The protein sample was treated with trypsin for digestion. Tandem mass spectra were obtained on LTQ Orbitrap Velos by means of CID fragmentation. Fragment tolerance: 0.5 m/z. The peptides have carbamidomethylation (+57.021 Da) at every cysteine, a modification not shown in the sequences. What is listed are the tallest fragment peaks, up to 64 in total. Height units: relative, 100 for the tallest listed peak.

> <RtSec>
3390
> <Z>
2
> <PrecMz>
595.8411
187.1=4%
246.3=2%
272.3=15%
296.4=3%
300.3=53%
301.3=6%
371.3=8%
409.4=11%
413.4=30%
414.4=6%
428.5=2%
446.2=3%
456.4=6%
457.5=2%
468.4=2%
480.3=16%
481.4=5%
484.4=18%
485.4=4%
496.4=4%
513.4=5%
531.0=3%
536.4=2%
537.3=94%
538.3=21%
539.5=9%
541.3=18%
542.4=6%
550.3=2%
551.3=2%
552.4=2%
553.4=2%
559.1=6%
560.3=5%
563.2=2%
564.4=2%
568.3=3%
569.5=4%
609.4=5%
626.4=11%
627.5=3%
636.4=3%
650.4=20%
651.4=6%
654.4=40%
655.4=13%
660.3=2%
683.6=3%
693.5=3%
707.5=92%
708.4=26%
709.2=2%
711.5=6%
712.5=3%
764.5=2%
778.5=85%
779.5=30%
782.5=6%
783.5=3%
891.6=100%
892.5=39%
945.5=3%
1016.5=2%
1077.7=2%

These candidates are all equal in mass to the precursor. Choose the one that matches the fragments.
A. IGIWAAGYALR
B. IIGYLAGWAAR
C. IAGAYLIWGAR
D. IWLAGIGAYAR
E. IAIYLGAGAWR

Answer: D, IWLAGIGAYAR.

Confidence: highly likely
Ions assigned:
y(9)+	891.6
y(5)+	537.3
y(7)+	707.5
y(8)+	778.5
b(2)+	300.3
b(6)+	654.4
y(9)+ isotope	892.5
b(3)+	413.4
y(8)+ isotope	779.5
y(7)+ isotope	708.4
y(5)+ isotope	538.3
y(6)+	650.4
b(4)+	484.4
b(5)+	541.3
y(4)+	480.3
a(2)+	272.3
b(6)+ isotope	655.4
a(6)+	626.4
y(3)+	409.4
b(7)+	711.5
a(4)+	456.4
y(6)+ isotope	651.4
b(8)+	782.5
b(3)+ isotope	414.4
b(5)+ isotope	542.4
a(5)+	513.4
y(4)+ isotope	481.4
b(4)+ isotope	485.4
b(7)+ isotope	712.5
b(8)+ isotope	783.5
b(7)-H2O+	693.5
a(7)+	683.6
b(6)-H2O+	636.4
b(9)+	945.5
y(10)+	1077.7
b(10)+	1016.5
y(2)+	246.3
b(8)-H2O+	764.5